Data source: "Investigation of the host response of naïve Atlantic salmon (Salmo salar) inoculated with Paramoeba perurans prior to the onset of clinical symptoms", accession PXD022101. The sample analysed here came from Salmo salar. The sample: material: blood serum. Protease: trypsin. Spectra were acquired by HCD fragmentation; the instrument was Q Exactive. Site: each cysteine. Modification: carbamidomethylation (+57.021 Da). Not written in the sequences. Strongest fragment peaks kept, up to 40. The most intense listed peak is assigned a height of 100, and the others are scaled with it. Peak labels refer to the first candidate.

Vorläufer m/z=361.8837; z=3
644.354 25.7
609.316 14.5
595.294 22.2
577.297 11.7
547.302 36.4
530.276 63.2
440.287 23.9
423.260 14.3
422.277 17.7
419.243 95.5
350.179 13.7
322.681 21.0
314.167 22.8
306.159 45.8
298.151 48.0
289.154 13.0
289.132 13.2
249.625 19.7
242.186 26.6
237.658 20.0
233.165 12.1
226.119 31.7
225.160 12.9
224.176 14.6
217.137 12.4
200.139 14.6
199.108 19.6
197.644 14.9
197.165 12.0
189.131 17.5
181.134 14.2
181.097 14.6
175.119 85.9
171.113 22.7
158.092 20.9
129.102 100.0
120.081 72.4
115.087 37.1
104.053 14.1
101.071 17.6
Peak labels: y1 = 175.12; y2 = 306.16; y3 = 419.24; y4 = 547.30; y5 = 644.35; y5 2+ = 322.68; b2 = 242.19; b4 = 440.29; y1-NH3 = 158.09; y2-NH3 = 289.13; y4-NH3 = 530.28; y5-NH3 2+ = 314.17; b2-H2O = 224.18; b2-NH3 = 225.16; b4-H2O = 422.28; b4-NH3 = 423.26; int. PT-CO = 171.11; int. PT-H2O = 181.10; int. PT = 199.11; int. PQ = 226.12; immonium Q = 101.07; immonium M = 104.05
Plausible peptides:
1. KLPTPQLMR (99%)
Mods: none | Formula: C48H86N14O12S | Mass error: +2.1 ppm | Cleavages seen: 6 of 8 | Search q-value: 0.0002 | Protein: Complement component C8 beta chain (c8b, A0A1S3R506) | Position in protein: 1093-1101 | Measured neutral mass: 1082.629 Da | Order not fixed by the main ion series: K1-L2, P3-T4